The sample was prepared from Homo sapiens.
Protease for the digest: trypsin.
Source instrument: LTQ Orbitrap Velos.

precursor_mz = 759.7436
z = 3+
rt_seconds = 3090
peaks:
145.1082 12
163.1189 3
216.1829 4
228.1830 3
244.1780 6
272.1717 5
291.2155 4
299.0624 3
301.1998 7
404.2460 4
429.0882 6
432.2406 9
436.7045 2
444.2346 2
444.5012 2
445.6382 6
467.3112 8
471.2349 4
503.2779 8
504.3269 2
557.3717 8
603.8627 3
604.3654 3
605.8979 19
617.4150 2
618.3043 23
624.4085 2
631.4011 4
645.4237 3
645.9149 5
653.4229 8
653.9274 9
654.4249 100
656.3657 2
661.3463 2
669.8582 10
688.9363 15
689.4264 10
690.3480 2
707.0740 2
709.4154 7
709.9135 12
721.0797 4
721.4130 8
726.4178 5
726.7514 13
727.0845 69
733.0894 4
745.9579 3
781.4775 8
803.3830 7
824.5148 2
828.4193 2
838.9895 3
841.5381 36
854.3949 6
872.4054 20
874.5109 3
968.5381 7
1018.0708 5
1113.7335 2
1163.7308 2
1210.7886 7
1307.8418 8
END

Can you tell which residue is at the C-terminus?
The residue is arginine (R).

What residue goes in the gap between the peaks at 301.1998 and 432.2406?
A residue mass of 131.0405, that of methionine (M), matches the observed gap of 131.0408.

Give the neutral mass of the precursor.
2276.209 Da, where the mass equals 3 times (m/z − 1.00728).

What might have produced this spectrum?
- [+144.1021]-VGMADANS[+79.9663]PPK[+144.1021]PLSK[+144.1021]PR: 99%

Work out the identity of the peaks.
  272.1717 y2
  631.4011 y4
  841.5381 y6
  1113.7335 y7
  557.3717 y7^2
  1210.7886 y8
  605.8979 y8^2
  1307.8418 y9
  654.4249 y9^2
  244.1780 b1
  301.1998 b2
  432.2406 b3
  503.2779 b4
  618.3043 b5
  803.3830 b7
  824.5148 y6-17
  645.4237 y9-18^2
  645.9149 y9-17^2
  688.9363 y10-98^2
  745.9579 y11-98^2
  781.4775 y12-98^2
  838.9895 y13-98^2
  874.5109 y14-98^2
  968.5381 y16-98^2
  872.4054 b8-98
  669.8582 b11-98^2
  216.1829 a1
  404.2460 a3
  727.0845 precursor-98^3
  467.3112 internal-PPK[+144.1021]
  145.1082 whole tag
  689.4264 y10-98^2 13C

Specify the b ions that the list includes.
b1, b2, b3, b4, b5 and b7.

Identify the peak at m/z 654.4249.
That's y9^2 at m/z 654.4249, in other words the last 9 residues (PPKPLSKPR), charge 2+.

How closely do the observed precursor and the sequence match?
The m/z calculates to 759.7432, so the error is +0.5 ppm.

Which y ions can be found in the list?
y2, y4, y6, y7, y8 and y9.